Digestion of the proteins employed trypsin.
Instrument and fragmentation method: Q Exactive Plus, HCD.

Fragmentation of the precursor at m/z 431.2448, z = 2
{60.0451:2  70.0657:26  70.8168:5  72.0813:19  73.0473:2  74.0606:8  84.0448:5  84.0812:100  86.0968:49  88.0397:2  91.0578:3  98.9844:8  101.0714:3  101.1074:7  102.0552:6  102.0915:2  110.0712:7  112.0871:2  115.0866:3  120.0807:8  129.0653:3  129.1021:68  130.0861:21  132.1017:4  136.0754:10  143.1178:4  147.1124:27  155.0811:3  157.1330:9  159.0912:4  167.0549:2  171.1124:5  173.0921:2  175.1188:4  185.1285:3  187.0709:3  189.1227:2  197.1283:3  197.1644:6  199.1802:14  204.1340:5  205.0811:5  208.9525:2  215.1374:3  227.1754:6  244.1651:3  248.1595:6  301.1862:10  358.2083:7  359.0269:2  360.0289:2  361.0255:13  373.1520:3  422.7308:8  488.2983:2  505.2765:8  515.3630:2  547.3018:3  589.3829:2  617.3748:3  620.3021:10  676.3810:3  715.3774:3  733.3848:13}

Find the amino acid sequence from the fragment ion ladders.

The precursor at m/z 431.2448, charge 2+, has a neutral mass of 860.475 Da.

y series, read from the C-terminus, beginning at water plus a proton (19.018):
y1 147.1124: +128.0946 = K
y2 204.1340: +57.0216 = G
y3 301.1862: +97.0522 = P
y4 358.2083: +57.0221 = G
y5 505.2765: +147.0682 = F
y6 620.3021: +115.0256 = perhaps D
y7 733.3848: +113.0827 = L/I
Taking the last y ion from MH+ leaves 128.10 = K

Combined: KL[gap 115.0256]FGPGK. These steps give only the mass of each gap. L is written for L/I.

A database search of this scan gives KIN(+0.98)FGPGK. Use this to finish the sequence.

- N(+0.98): calculated 115.027, observed 115.0256
Calculated mass 860.476 Da; observed 860.475 Da.

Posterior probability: 0.99
Assignments:
147.1124  y1
204.1340  y2
301.1862  y3
358.2083  y4
505.2765  y5
620.3021  y6
733.3848  y7
715.3774  b7
129.1021  y1-H2O
130.0861  y1-NH3
101.1074  a1
422.7308  prec-NH3++
70.0657  imm. P
84.0812  imm. K-NH3
86.0968  imm. L/I
120.0807  imm. F